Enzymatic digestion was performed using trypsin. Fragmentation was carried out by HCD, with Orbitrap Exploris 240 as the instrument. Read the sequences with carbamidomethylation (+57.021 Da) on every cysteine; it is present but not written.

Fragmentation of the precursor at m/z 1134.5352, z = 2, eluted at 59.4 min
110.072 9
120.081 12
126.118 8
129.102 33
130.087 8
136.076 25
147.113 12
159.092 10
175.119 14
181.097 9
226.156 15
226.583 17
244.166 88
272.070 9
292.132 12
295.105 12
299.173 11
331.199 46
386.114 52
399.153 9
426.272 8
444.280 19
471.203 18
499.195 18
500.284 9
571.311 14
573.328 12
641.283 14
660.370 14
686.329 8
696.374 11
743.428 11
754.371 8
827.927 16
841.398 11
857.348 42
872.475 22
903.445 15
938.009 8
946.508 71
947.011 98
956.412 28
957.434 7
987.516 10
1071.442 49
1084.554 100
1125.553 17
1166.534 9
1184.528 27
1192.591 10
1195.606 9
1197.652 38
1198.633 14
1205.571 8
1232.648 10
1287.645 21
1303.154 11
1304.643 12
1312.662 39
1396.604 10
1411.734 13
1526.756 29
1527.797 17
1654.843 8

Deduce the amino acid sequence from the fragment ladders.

The neutral mass is 2267.056 Da for the 2+ precursor at m/z 1134.5352.

y series (read from the C-terminus; start 19.018, water plus a proton):
y1 147.113: +128.095 = K
y2 244.166: +97.053 = P
y3 331.199: +87.033 = S
y4 444.280: +113.081 = L/I
y5 573.328: +129.048 = E
y7 743.428: +170.100 = possibly A + V, or G + L/I (order not shown)
y8 872.475: +129.047 = E
y9 987.516: +115.041 = D
y10 1084.554: +97.038 = P
y11 1197.652: +113.098 = L/I
y12 1312.662: +115.010 = D
y13 1411.734: +99.072 = V
y14 1526.756: +115.022 = D
y15 1654.843: +128.087 = K
From the last y ion to the whole peptide (MH+): 613.22 = unidentified residues

b series, N-terminal residue first, counted from a proton (1.007):
b? 272.070: +271.063 = unidentified residues
b? 386.114: +114.044 = N
b? 499.195: +113.081 = L/I
b? 857.348: +358.153 = unidentified residues
b? 956.412: +99.064 = V
b? 1071.442: +115.030 = D
b? 1184.528: +113.086 = L/I
b? 1396.604: +212.076 = possibly D + P (order not shown)

The complement of y 1654.843 lies 115.03 from b 499.195: D

The steps fix <271.063>NLDKDVDLPDE<170.100>ELSPK, where a mass stands for residues that they leave open. Any L could be I.

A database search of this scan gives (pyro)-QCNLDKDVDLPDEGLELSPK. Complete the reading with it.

271.063 = (pyro)-QC(cam) (calculated 271.063)
170.100 = GL (calculated 170.106)
Whole peptide: calculated 2267.063 Da, measured 2267.056.

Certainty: 0.99
Explained peaks:
ion	m/z
y(1)-18	129.102
y(1)-17	130.087
y(1)	147.113
y(2)-18	226.156
y(2)	244.166
b(2)	272.070
y(3)	331.199
b(3)	386.114
internal PDEG	399.153
y(4)-18	426.272
y(4)	444.280
a(4)	471.203
b(4)	499.195
y(5)	573.328
b(11)^2+	641.283
y(7)	743.428
y(15)^2+	827.927
b(7)	857.348
y(8)	872.475
b(8)	956.412
y(9)	987.516
b(9)	1071.442
y(10)	1084.554
prec-18^2+	1125.553
b(10)-18	1166.534
b(10)	1184.528
y(11)	1197.652
y(12)	1312.662
b(12)	1396.604
y(13)	1411.734
y(14)	1526.756
y(15)	1654.843